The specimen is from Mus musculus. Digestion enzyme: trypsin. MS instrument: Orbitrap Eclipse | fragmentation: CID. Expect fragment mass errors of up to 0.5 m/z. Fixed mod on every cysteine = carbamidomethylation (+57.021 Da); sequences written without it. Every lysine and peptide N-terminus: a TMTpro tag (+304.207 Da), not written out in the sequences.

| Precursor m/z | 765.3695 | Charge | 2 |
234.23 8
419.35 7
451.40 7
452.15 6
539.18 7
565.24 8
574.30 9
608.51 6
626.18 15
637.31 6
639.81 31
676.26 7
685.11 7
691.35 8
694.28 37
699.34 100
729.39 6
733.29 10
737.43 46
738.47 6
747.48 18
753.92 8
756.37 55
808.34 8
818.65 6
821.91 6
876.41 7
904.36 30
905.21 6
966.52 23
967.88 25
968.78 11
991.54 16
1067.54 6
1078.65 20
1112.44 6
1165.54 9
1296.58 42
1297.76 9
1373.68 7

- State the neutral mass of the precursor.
  From (m/z − 1.00728) × 2 we get 1528.724 Da.

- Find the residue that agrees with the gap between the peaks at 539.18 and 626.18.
  The difference is 87.00, which corresponds to serine (S), residue mass 87.03.

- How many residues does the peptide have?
  It has 11 residues.

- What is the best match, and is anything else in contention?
  LEEDISSSMTN
ID confidence: firm, 99%
Runners-up: none in contention

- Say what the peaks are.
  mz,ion
234.23,y_2
452.15,y_4
539.18,y_5
626.18,y_6
1112.44,y_10
676.26,b_3
904.36,b_5
991.54,b_6
1078.65,b_7
1165.54,b_8
1296.58,b_9
876.41,a_5
756.37,precursor-H2O 2+
905.21,b_5 isotope
1297.76,b_9 isotope